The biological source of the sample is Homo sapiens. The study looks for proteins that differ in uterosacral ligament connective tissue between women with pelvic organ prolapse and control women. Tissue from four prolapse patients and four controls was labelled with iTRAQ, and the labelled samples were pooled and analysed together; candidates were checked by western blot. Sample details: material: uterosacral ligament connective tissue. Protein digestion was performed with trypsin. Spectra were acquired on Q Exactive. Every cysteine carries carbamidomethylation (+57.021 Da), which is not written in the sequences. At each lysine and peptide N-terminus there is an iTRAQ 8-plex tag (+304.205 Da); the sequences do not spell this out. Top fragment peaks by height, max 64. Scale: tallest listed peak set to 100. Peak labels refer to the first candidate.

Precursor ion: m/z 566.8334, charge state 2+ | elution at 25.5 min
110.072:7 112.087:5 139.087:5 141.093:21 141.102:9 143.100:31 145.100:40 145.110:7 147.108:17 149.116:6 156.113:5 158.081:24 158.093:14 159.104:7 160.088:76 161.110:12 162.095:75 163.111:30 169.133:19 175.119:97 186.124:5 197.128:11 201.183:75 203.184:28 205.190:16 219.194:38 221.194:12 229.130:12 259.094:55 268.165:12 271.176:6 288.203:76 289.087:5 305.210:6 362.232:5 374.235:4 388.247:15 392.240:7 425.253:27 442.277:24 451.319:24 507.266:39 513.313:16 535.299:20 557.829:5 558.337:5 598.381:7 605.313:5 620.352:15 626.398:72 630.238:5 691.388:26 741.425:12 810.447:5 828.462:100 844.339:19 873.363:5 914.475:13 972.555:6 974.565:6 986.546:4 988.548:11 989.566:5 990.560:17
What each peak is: 175.119: y1; 626.398: y6; 507.266: b2; 425.253: y4-NH3; 691.388: b4; 442.277: y4; 513.313: y5; 620.352: b3; 158.093: y1-NH3; 741.425: y7; 229.130: y2-NH3; 268.165: internal-APV; 392.240: b1; 305.210: whole tag; 112.087: imm. R-NH3; 557.829: precursor-H2O++
Top candidate: SDIAPVAR
Match confidence: 0.99
Formula: C42[13C]7H85N14[15N]O15 | Monoisotopic mass: 1131.6555 Da | Precursor error: -2.8 ppm | Matched intensity: 28% | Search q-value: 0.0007 | Neutral mass: 1131.652 Da | Residues the ladder does not order: P5-A7